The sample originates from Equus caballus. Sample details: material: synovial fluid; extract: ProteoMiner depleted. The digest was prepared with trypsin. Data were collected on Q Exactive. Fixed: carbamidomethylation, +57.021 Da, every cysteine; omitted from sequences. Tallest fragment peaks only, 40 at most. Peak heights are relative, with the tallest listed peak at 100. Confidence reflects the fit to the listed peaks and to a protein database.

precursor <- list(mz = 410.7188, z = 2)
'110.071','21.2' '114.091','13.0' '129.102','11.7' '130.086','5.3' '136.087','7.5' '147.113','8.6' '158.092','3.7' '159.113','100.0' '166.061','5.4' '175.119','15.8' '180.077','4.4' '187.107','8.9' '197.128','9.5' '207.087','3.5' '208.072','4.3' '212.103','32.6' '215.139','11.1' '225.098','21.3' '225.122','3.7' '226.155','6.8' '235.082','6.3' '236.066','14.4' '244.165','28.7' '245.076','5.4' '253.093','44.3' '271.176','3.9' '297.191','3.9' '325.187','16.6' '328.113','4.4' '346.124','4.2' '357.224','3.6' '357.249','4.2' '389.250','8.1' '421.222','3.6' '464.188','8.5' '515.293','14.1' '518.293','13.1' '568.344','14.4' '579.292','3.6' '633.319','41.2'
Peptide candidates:
1. TTM(ox)NLPK, 0.65
2. SVDETLR at M+1, 0.15
Ions assigned, assuming the first: 129.102 -> y1-H2O; 130.086 -> y1-NH3; 147.113 -> y1; 226.155 -> y2-H2O; 244.165 -> y2; 357.249 -> y3; 464.188 -> b4